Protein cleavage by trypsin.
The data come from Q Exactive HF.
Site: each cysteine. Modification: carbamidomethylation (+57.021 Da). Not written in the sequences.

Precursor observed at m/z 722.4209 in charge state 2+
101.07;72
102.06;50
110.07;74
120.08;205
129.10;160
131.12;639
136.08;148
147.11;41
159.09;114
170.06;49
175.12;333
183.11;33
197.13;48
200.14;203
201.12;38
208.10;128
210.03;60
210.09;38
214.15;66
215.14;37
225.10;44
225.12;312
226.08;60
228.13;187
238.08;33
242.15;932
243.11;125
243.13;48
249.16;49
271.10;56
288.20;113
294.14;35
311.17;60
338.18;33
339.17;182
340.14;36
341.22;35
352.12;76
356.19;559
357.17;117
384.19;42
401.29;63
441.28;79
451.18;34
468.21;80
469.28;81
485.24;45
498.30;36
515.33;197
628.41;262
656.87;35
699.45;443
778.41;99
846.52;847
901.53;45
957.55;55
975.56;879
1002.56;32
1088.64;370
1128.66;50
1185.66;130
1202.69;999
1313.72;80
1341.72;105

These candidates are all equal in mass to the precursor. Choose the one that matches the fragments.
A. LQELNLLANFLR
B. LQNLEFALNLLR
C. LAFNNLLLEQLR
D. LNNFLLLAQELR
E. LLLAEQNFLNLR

B fits best. Per candidate, the matched b and y ions number 5 for A, 13 for B, 2 for C, 3 for D and 3 for E.

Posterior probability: 99%
Peak labels: 175.12 is y1; 288.20 is y2; 401.29 is y3; 515.33 is y4; 628.41 is y5; 699.45 is y6; 846.52 is y7; 975.56 is y8; 1088.64 is y9; 1202.69 is y10; 242.15 is b2; 356.19 is b3; 469.28 is b4; 498.30 is y4-NH3; 957.55 is y8-H2O; 1185.66 is y10-NH3; 1313.72 is y11-NH3; 656.87 is y11-H2O++; 225.12 is b2-NH3; 338.18 is b3-H2O; 339.17 is b3-NH3; 214.15 is a2; 441.28 is a4; 200.14 is int(NL-CO); 215.14 is int(LE-CO); 228.13 is int(NL); 243.11 is int(QN); 243.13 is int(LE); 341.22 is int(LNL); 485.24 is int(QNLE); 101.07 is imm Q; 102.06 is imm E; 120.08 is imm F